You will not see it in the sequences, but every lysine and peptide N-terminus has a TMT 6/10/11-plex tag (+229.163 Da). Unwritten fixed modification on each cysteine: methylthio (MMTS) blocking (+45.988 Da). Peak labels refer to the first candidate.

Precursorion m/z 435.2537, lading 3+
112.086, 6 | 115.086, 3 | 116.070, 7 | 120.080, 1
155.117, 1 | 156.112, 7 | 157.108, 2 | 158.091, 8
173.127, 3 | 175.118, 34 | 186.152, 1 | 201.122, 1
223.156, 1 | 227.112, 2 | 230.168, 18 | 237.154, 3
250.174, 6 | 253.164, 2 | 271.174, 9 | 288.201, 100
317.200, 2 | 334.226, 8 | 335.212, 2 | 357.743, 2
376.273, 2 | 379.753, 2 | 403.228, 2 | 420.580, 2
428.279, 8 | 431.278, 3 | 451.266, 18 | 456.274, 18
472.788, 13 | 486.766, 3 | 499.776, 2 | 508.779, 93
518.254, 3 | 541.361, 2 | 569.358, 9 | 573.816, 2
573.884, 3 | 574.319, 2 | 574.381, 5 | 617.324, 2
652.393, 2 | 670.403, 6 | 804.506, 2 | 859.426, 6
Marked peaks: 288.201 (y2) | 508.779 (b7^2+) | 175.118 (y1) | 451.266 (b6^2+) | 456.274 (b2-NH3) | 230.168 (intact tag) | 569.358 (b3-NH3) | 271.174 (y2-NH3) | 158.091 (y1-NH3) | 112.086 (imm(R-NH3)) | 670.403 (b4-NH3) | 237.154 (b2^2+) | 173.127 (TV-CO internal) | 518.254 (y4) | 617.324 (y5) | 403.228 (y3) | 499.776 (b7-H2O^2+) | 335.212 (b4-H2O^2+) | 317.200 (b1) | 157.108 (y1-H2O) | 201.122 (TV internal)
Shortlist:
1. SRLTVDDIR - secure, 99%
Formula: C52[13C]4H99N16[15N]O18
Intensity explained: 78%
Bond coverage: 7 of 8
Precursor neutral mass: 1302.739 Da

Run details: Species listed for the study: Mus musculus and Rattus norvegicus. The proteins were cleaved with trypsin. The experiment used Q Exactive HF as its mass spectrometer.